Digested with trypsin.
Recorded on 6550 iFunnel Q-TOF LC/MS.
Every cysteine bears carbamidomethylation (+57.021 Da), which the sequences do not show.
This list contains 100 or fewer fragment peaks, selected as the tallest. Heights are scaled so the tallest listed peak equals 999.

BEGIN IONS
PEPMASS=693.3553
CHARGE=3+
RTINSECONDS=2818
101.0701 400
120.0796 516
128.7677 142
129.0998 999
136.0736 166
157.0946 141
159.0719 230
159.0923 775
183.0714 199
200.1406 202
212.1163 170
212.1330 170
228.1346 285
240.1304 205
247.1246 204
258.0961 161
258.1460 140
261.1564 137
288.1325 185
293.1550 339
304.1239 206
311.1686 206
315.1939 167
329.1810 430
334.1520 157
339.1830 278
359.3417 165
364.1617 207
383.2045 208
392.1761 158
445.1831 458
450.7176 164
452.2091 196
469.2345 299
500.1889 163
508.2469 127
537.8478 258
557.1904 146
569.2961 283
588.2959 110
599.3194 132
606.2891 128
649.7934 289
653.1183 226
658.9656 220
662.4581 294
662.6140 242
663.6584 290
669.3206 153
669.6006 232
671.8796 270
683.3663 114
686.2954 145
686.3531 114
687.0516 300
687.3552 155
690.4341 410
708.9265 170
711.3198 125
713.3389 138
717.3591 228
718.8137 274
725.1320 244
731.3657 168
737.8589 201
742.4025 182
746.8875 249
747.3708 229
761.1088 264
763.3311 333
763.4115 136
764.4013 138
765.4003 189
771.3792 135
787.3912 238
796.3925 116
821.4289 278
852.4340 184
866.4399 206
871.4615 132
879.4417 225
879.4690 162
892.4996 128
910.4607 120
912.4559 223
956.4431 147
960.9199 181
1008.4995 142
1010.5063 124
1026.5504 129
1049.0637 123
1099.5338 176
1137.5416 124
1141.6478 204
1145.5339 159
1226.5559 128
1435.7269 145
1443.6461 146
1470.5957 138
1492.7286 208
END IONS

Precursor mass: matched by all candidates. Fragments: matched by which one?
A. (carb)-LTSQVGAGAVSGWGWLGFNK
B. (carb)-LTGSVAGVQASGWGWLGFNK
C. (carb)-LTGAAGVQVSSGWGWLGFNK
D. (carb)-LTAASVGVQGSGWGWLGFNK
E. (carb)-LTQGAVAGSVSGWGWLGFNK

Option D, (carb)-LTAASVGVQGSGWGWLGFNK. How many b and y ions does each candidate match? 5 for A, 5 for B, 5 for C, 10 for D and 5 for E.

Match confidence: 0.90
Matched peaks: 101.07 imm(Q), 120.08 imm(F), 129.10 a1, 157.09 b1, 159.09 imm(W), 240.13 b2-H2O, 258.15 b2, 261.16 y2, 311.17 b3-H2O, 329.18 b3, 469.23 b5-H2O, 687.36 p-H2O^3+, 737.86 y14-H2O^2+, 742.40 b8, 747.37 y6-NH3, 764.40 y6, 787.39 y15-H2O^2+, 796.39 y15^2+, 821.43 y7, 866.44 y17-H2O^2+, 910.46 b10-NH3, 1435.73 y13, 1492.73 y14